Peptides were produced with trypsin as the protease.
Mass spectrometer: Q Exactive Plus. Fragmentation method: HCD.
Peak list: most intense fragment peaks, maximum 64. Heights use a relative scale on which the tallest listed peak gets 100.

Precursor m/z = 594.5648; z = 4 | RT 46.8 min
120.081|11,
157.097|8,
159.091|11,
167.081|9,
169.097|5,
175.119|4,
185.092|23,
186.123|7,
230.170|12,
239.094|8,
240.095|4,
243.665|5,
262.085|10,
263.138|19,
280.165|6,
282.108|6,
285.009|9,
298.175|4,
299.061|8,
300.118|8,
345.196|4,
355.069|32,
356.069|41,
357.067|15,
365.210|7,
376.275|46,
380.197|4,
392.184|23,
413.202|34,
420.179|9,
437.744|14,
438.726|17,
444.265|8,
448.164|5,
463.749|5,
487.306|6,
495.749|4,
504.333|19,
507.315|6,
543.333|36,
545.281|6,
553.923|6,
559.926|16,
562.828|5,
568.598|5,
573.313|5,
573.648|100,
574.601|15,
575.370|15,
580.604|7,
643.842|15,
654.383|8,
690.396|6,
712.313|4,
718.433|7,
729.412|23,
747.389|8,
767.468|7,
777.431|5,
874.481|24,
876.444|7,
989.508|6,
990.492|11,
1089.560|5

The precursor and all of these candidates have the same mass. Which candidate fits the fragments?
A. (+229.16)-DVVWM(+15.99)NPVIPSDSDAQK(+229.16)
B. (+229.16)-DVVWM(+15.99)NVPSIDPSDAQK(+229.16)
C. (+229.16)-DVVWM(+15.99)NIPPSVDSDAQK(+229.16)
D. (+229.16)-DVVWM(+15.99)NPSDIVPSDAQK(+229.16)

Answer: B
Looking at matched b and y ions, we get 11 for A, 16 for B, 11 for C and 13 for D.

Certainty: very high
Assigned peaks: 376.28 is y1, 543.33 is b3, 413.20 is int PSID, 874.48 is y6, 729.41 is b4, 504.33 is y2, 643.84 is y10²⁺, 575.37 is y3, 437.74 is y6²⁺, 230.17 is whole tag, 159.09 is Imm-W, 990.49 is b6, 300.12 is int DPS, 444.27 is b2, 876.44 is b5, 280.17 is int PSI-H2O, 989.51 is y7, 282.11 is int DPS-H2O, 690.40 is y4, 487.31 is y2-NH3, 1089.56 is b7, 777.43 is y5, 448.16 is int WM(+15.99)N, 298.18 is int PSI, 345.20 is b1